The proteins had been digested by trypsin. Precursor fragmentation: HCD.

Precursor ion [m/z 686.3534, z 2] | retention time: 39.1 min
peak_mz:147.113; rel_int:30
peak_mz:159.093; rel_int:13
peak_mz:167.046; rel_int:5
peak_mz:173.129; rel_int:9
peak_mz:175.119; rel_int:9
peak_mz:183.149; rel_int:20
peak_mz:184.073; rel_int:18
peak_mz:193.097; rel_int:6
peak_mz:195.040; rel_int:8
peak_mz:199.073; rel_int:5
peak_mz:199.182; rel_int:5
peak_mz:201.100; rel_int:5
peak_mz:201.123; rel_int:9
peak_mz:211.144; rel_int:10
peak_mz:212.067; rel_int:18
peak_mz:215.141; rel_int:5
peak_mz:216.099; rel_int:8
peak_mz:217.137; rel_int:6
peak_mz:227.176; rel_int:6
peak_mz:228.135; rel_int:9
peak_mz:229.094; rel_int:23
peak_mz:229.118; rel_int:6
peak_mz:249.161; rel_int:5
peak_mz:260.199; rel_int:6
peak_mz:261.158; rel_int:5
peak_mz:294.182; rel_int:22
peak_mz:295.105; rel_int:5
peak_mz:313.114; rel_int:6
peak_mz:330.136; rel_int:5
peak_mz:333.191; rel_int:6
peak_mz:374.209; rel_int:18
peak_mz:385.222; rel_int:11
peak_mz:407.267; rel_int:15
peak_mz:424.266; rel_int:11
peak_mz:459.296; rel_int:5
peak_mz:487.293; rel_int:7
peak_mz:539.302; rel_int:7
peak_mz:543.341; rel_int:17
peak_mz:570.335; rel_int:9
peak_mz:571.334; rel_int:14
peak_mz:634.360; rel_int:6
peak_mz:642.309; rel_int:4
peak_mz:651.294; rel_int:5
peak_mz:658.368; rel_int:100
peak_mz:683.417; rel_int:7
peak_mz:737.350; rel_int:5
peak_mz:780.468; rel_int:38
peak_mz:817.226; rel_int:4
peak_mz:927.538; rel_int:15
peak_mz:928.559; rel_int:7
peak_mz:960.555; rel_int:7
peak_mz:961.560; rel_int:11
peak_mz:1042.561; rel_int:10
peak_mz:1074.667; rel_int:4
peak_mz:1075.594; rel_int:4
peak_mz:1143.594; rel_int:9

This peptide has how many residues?
11 residues in total.

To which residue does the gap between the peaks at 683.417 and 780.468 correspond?
The spacing of 97.051 matches proline (P), whose residue mass is 97.053.

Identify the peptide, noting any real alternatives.
NNTDFPLYIFK - 99%

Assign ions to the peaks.
147.113 [y1] | 201.100 [a2] | 212.067 [b2-NH3] | 229.094 [b2] | 294.182 [y2] | 313.114 [b3-NH3] | 374.209 [internal-PLY] | 407.267 [y3] | 487.293 [internal-PLYI] | 570.335 [y4] | 634.360 [internal-PLYIF] | 683.417 [y5] | 780.468 [y6] | 927.538 [y7] | 1042.561 [y8]